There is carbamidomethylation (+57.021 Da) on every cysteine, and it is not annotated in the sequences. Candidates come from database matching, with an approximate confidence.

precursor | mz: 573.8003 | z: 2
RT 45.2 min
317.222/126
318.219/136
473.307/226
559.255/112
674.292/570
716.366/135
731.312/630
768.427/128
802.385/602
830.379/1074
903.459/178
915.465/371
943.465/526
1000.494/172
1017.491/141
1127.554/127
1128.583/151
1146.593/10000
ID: SRWEDGVLGK (confident)
Calculated mass: 1145.5829 Da | Mass error: +2.7 ppm | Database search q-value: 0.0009 | Protein match: Internal (Core) protein (A0A6M4B765) | Order taken from the database: S1-R2, W3-E4
Annotation: y3 at 317.222 | y5 at 473.307 | y8 at 903.459 | b4 at 559.255 | b5 at 674.292 | b6 at 731.312 | b7 at 830.379 | b8 at 943.465 | b9 at 1000.494 | a7 at 802.385 | a8 at 915.465 | prec at 1146.593

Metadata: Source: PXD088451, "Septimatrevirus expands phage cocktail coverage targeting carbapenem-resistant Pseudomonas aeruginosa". The enzyme used for digestion was trypsin. Instrument | timsTOF HT.